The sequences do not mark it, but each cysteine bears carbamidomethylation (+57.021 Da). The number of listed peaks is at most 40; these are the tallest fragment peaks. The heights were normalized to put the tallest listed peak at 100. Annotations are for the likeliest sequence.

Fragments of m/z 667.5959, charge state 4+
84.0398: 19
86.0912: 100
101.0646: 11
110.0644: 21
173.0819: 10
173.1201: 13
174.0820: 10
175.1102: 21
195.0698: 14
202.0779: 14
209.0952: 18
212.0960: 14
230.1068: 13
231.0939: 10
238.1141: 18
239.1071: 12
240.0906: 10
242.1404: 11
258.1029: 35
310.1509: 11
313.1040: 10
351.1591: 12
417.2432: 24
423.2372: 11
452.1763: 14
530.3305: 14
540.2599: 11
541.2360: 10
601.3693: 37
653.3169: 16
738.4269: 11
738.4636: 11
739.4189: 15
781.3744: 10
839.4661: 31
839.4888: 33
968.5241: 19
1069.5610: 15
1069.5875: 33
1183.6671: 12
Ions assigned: 417.2432 y3 +LQ[+0.9840]R, 530.3305 y4 +I, 601.3693 y5 +A, 738.4269 y6 +H, 839.4661 y7 +T, 968.5241 y8 +E, 1069.5610 y9 +T, 310.1509 int(THA), 423.2372 int(THAI)
Call: NSQDGISLIQTAEGALTETHAILQ[+0.9840]R 85%; alternatively none of these 15%
PTMs: deamidation on Q24
Molecular formula: C112H187N33O42
Mass error: +1.3 ppm
Matched intensity: 24%
Bond coverage: 7 of 24
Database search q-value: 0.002
Taxon: Bacillus subtilis
Measured neutral mass: 2666.354 Da

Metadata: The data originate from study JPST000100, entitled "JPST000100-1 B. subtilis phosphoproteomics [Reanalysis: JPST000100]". The analysed material came from Bacillus subtilis. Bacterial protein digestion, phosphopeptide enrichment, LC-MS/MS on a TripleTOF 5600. Protease used: trypsin. Data acquired on TripleTOF 5600.